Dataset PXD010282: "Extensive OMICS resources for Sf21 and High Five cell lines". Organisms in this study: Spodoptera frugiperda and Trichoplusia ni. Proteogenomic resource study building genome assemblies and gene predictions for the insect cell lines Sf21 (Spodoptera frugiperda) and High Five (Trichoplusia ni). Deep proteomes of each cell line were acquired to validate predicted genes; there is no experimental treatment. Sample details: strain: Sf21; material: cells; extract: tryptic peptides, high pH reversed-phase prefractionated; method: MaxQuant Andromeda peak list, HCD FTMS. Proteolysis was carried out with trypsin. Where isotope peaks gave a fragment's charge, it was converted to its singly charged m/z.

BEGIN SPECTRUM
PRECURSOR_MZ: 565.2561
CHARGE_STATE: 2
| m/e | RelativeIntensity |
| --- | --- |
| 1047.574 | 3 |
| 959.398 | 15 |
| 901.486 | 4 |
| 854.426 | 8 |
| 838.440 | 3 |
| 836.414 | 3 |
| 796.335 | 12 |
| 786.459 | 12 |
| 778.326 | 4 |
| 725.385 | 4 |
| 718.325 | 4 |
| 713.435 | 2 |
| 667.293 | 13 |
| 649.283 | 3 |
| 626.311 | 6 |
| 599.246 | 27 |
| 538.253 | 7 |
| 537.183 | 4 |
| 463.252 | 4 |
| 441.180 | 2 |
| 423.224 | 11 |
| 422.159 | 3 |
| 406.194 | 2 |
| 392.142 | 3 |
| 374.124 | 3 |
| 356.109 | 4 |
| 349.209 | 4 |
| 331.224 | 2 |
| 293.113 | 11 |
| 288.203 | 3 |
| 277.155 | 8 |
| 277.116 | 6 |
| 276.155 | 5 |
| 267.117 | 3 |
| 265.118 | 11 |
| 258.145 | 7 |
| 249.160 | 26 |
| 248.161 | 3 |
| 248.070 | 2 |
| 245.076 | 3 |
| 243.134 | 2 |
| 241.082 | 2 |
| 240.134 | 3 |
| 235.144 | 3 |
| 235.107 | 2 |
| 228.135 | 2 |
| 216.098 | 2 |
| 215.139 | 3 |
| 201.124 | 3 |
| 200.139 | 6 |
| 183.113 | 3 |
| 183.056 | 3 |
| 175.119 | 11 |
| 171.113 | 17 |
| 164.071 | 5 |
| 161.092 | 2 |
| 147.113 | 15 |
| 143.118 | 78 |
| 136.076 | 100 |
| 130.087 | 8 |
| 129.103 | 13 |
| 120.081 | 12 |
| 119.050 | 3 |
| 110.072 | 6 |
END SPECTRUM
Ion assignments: 147.113: y1 | 276.155: y2 | 423.224: y3 | 538.253: y4 | 667.293: y5 | 796.335: y6 | 959.398: y7 | 171.113: b2 | 129.103: y1-H2O | 130.087: y1-NH3 | 258.145: y2-H2O | 406.194: y3-NH3 | 649.283: y5-H2O | 778.326: y6-H2O | 143.118: a2 | 245.076: ED internal | 265.118: YE-CO internal | 277.116: FE internal | 293.113: YE internal | 422.159: YEE internal | 537.183: YEED internal | 120.081: F immonium | 136.076: Y immonium
Proposed peptide: AVYEEDFEK
Chance of being right: 0.99
Mods: none
Molecular formula: C51H72N10O19
Bond coverage: 7 of 8
Measured neutral mass: 1128.498 Da